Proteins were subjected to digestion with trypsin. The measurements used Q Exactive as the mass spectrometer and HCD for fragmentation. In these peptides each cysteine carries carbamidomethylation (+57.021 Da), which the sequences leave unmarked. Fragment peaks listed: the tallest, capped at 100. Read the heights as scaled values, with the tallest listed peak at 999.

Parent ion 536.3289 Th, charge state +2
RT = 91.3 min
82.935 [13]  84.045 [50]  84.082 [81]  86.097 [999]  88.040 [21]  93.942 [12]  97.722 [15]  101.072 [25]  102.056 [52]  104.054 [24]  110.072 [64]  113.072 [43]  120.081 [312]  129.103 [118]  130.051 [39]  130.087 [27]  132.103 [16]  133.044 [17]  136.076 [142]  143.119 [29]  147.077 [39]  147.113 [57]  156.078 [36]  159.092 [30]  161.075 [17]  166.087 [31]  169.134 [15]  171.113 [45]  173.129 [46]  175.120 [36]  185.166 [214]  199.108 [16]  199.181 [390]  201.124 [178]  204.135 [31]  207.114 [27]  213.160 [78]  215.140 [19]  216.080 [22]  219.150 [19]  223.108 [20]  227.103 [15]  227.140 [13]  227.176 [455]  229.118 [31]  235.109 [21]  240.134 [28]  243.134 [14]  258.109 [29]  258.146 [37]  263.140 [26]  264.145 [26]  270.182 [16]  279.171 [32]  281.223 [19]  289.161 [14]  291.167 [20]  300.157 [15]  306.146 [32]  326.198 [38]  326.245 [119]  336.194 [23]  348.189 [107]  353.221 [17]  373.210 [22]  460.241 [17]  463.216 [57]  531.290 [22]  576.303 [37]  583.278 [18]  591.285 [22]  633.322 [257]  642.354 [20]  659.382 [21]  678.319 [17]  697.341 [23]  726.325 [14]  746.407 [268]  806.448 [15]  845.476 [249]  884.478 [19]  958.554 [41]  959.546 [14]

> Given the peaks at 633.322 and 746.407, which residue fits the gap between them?
The residue mass of leucine or isoleucine (L/I) is 113.084, which matches the gap of 113.085.

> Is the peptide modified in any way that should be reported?
The answer is no.

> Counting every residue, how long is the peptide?
Its length is 11 residues.

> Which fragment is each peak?
147.113 = y1 +K, 204.135 = y2 +G, 291.167 = y3 +S, 348.189 = y4 +G, 463.216 = y5 +D, 576.303 = y6 +L, 633.322 = y7 +G, 746.407 = y8 +L, 845.476 = y9 +V, 958.554 = y10 +L, 227.176 = b2 +IL, 326.245 = b3 +V, 129.103 = y1-H2O, 130.087 = y1-NH3, 223.108 = y5-H2O²⁺, 199.181 = a2, 143.119 = int LG-CO, 171.113 = int LG, 185.166 = int LV-CO, 201.124 = int LD-CO, 213.160 = int LV, 229.118 = int LD, 270.182 = int VLG, 84.082 = K-NH3 immonium, 86.097 = L/I immonium, 88.040 = D immonium

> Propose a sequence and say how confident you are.
* ILVLGLDGSGK (99%)